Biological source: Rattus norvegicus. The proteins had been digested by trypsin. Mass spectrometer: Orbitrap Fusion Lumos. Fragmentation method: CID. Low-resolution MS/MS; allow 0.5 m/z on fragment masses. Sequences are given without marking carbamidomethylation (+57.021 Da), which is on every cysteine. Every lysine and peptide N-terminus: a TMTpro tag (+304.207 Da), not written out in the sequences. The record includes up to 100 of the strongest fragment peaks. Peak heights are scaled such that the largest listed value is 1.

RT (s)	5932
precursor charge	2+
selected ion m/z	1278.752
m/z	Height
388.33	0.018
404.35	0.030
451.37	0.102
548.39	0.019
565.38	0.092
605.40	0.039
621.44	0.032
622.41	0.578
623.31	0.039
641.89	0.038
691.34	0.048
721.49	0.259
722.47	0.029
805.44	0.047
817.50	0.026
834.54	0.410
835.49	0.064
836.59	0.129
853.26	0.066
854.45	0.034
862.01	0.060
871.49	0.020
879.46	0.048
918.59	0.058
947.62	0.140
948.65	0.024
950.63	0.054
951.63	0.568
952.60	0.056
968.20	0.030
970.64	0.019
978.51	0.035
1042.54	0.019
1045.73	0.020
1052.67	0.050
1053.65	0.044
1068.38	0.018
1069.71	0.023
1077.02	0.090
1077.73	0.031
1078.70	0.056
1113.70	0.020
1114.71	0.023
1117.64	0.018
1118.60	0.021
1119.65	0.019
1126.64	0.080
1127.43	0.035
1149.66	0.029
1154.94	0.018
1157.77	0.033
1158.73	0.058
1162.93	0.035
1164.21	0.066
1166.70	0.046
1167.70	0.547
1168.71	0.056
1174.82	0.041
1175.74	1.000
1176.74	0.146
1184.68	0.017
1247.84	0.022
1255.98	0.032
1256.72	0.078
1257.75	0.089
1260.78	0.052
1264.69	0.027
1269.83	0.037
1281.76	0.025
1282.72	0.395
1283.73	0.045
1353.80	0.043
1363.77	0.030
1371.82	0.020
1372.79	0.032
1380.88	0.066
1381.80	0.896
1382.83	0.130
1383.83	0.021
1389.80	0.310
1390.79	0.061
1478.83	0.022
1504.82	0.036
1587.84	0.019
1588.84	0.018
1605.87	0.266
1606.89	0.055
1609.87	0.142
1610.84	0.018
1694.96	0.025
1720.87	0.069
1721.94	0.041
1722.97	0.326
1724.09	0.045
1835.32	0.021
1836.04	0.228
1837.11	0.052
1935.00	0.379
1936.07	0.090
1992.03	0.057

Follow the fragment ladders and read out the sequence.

Neutral precursor mass: 2555.489 Da, from m/z 1278.752 at charge 2+.

y series, reading in from the C-terminus, initial value water plus a proton (19.018):
y1 451.37: +432.35 = K(+304.21)
y2 565.38: +114.01 = N
y3 622.41: +57.03 = G
y4 721.49: +99.08 = V
y5 834.54: +113.05 = L/I
y6 947.62: +113.08 = L/I
y7 1078.70: +131.08 = M
y8 1175.74: +97.04 = P
y10 1389.80: +214.06 = a mass that would fit D + V, or L/I + T
y11 1504.82: +115.02 = D
y12 1605.87: +101.05 = T
y13 1720.87: +115.00 = D
From: last y ion; to: whole peptide (MH+); difference: 835.63 = a mass that would fit K(+304.21) + V, after taking off the terminal +304.21

Starting from a proton (1.007), the b series reads from the N-terminus:
b1 404.35: +403.34 = V with the terminal +304.21
b2 836.59: +432.24 = K(+304.21)
b3 951.63: +115.04 = D
b4 1052.67: +101.04 = T
b5 1167.70: +115.03 = D
b6 1282.72: +115.02 = D
b7 1381.80: +99.08 = V
b8 1478.83: +97.03 = P
b9 1609.87: +131.04 = M
b10 1722.97: +113.10 = L/I
b11 1836.04: +113.07 = L/I
b12 1935.00: +98.96 = V
b13 1992.03: +57.03 = G
What remains between the final b ion and the whole peptide (MH+, less water)? 546.46 = a mass that would fit K(+304.21) + N

With a calculated mass of 2555.481 Da, VKDTDDVPMILVGNK is the matched peptide. The ladders do not distinguish L from I.

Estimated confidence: near certain, 99%
Fragment assignments:
y8: 1175.74
b7: 1381.80
y3: 622.41
b3: 951.63
b5: 1167.70
y5: 834.54
b6: 1282.72
b12: 1935.00
b10: 1722.97
y10: 1389.80
y12: 1605.87
y4: 721.49
b11: 1836.04
y8 M+1: 1176.74
b9: 1609.87
y6: 947.62
b7 M+1: 1382.83
b2: 836.59
y1: 451.37
y2: 565.38
y14²⁺: 1077.02
b12 M+1: 1936.07
y9-NH3: 1257.75
y13: 1720.87
y5 M+1: 835.49
y10 M+1: 1390.79
y8-NH3: 1158.73
b13: 1992.03
y7: 1078.70
b3 M+1: 952.60
b5 M+1: 1168.71
y12 M+1: 1606.89
b11 M+1: 1837.11
b4: 1052.67
b6 M+1: 1283.73
b10 M+1: 1724.09
a7: 1353.80
y13 M+1: 1721.94
y3 M+1: 623.31
y3-NH3: 605.40
parent-H2O²⁺: 1269.83
y11: 1504.82
y10-NH3: 1372.79
b1: 404.35
b7-H2O: 1363.77
b5-H2O: 1149.66
y4 M+1: 722.47
b6-H2O: 1264.69
y5-NH3: 817.50
a10: 1694.96
y6 M+1: 948.65
b8: 1478.83
y10-H2O: 1371.82
y2-NH3: 548.39
y12-H2O: 1587.84
b9 M+1: 1610.84